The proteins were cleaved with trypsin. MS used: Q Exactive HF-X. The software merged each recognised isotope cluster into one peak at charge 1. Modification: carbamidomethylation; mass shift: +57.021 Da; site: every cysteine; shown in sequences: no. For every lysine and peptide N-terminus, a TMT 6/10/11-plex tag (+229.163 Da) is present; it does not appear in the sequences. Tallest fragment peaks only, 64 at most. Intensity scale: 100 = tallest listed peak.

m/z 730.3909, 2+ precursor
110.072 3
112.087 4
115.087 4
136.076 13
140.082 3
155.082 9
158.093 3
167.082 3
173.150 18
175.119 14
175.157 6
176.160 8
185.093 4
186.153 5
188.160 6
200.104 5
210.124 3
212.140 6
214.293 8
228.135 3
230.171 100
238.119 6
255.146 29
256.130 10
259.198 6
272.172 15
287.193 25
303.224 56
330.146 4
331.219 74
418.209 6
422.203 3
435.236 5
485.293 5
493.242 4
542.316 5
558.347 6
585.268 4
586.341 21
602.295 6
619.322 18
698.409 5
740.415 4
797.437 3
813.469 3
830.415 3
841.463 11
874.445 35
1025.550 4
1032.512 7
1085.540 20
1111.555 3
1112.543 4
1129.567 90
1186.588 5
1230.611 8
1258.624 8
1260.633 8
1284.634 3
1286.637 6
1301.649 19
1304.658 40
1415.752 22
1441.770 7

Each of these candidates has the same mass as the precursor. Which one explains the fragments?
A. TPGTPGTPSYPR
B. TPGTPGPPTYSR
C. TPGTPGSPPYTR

The answer is A, TPGTPGTPSYPR. Number of matched b and y ions: 13 for A, 8 for B and 8 for C.

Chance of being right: 99%
Explained peaks: 175.12 -> y(1), 272.17 -> y(2), 435.24 -> y(3), 619.32 -> y(5), 874.45 -> y(8), 1032.51 -> y(10), 1129.57 -> y(11), 331.22 -> b(1), 485.29 -> b(3), 586.34 -> b(4), 740.42 -> b(6), 841.46 -> b(7), 1025.55 -> b(9), 158.09 -> y(1)-NH3, 255.15 -> y(2)-NH3, 418.21 -> y(3)-NH3, 602.30 -> y(5)-NH3, 1111.56 -> y(11)-H2O, 1112.54 -> y(11)-NH3, 303.22 -> a(1), 558.35 -> a(4), 813.47 -> a(7), 155.08 -> internal PG, 167.08 -> internal PS-H2O, 185.09 -> internal PS, 238.12 -> internal PGT-H2O, 256.13 -> internal PGT, 112.09 -> imm(R-NH3), 136.08 -> imm(Y), 230.17 -> intact tag